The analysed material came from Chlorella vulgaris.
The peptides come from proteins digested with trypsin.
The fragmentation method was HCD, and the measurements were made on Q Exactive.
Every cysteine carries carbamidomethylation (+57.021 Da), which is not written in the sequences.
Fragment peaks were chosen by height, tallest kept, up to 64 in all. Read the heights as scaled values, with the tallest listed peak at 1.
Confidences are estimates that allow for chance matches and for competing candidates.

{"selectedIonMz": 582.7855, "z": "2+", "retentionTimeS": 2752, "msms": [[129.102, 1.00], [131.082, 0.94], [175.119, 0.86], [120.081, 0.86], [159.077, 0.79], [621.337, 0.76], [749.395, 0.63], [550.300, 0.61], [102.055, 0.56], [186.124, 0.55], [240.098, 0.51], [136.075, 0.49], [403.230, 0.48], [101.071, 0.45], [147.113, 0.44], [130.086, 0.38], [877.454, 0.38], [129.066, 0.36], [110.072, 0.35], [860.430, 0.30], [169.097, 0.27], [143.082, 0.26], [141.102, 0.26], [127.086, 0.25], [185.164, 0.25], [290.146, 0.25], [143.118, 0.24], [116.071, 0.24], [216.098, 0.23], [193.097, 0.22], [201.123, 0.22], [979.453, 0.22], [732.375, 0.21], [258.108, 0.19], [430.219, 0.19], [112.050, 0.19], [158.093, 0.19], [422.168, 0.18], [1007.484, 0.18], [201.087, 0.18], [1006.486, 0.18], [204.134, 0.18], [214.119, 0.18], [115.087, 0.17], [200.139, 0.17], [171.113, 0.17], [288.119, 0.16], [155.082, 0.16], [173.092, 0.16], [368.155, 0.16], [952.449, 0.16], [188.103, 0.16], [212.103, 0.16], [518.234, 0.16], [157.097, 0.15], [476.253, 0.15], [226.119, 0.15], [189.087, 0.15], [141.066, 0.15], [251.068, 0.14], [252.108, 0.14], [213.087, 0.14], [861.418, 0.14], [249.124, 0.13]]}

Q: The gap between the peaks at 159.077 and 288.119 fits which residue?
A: The step is 129.042; glutamate (E) has residue mass 129.043 and matches it.

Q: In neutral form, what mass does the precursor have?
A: First m/z − 1.00728, then × 2: 1163.556 Da.

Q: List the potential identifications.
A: SAEQQAFLDR - 99%

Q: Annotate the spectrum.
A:
ion	m/z
y1	175.119
y2	290.146
y3	403.230
y4	550.300
y5	621.337
y6	749.395
y7	877.454
b2	159.077
b3	288.119
y1-17	158.093
y6-17	732.375
y7-17	860.430
b2-18	141.066
a2	131.082
immonium Q	101.071
immonium E	102.055
immonium F	120.081

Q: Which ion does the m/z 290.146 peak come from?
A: You are looking at y2 at m/z 290.146, which corresponds to the last 2 residues (DR), charge 1+.

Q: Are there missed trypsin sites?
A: Count: 0.

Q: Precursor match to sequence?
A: Referenced to the computed m/z of 582.7858, the error is -0.6 ppm.